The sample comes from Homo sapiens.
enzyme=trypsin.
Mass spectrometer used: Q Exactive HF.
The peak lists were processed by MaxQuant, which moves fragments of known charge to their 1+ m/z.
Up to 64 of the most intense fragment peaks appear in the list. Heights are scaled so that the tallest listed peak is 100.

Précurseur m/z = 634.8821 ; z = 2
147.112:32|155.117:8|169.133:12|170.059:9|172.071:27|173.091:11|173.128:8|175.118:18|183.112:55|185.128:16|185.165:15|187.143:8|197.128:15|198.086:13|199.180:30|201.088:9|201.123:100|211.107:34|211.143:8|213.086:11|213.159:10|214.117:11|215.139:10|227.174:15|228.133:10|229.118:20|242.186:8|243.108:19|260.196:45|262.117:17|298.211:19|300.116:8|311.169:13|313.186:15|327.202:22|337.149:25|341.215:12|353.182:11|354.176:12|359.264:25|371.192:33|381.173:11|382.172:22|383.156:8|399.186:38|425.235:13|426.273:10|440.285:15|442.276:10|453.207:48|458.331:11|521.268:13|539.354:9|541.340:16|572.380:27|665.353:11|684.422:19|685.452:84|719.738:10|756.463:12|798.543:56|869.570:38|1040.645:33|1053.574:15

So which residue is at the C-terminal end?
Lysine, i.e. K.

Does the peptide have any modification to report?
No modifications to list.

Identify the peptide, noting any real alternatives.
* EVGNALLNVVLK (0.99)

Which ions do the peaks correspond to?
* 147.112 = y1
* 260.196 = y2
* 359.264 = y3
* 458.331 = y4
* 572.380 = y5
* 685.452 = y6
* 798.543 = y7
* 1040.645 = y10
* 229.118 = b2
* 242.186 = y2-H2O
* 211.107 = b2-H2O
* 382.172 = b4-H2O
* 383.156 = b4-NH3
* 453.207 = b5-H2O
* 201.123 = a2
* 172.071 = GN internal
* 185.128 = AL internal
* 185.165 = VL-CO internal
* 199.180 = LL-CO internal
* 213.159 = VL internal
* 214.117 = NV internal
* 227.174 = LL internal
* 228.133 = LN internal
* 243.108 = GNA internal
* 298.211 = ALL internal
* 313.186 = NVV internal
* 327.202 = LNV internal
* 341.215 = LLN internal
* 426.273 = LNVV internal
* 440.285 = LLNV internal

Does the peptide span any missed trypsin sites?
No missed sites.